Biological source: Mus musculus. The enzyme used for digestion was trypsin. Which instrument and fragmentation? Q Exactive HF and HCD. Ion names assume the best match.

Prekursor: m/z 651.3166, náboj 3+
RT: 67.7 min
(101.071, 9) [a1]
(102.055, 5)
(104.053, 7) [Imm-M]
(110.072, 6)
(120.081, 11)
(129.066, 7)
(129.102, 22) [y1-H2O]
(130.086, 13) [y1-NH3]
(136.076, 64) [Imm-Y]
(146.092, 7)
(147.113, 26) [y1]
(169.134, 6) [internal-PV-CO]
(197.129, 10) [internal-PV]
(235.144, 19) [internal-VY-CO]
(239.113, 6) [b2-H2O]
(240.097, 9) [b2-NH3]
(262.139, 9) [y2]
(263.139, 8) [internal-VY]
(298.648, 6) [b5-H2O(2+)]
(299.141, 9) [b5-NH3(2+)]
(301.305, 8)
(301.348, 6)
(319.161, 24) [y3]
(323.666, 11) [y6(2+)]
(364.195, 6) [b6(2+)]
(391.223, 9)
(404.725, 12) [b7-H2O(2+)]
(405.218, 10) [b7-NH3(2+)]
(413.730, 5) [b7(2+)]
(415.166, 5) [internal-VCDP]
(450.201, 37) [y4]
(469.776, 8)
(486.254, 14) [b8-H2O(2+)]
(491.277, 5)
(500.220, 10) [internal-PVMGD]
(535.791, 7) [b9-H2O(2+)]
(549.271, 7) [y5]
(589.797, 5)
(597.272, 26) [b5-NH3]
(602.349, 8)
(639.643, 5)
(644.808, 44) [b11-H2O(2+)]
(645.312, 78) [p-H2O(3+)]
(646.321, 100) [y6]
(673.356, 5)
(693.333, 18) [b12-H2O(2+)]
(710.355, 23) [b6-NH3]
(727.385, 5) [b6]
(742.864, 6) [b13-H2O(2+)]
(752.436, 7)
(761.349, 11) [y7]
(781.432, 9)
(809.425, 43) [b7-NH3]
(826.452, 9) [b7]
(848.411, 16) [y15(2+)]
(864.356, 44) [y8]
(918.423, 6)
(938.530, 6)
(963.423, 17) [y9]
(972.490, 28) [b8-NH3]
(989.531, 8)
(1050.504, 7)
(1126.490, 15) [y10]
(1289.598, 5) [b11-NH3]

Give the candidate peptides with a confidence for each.
  QQNSRLVYVCDPVMGDK, 0.99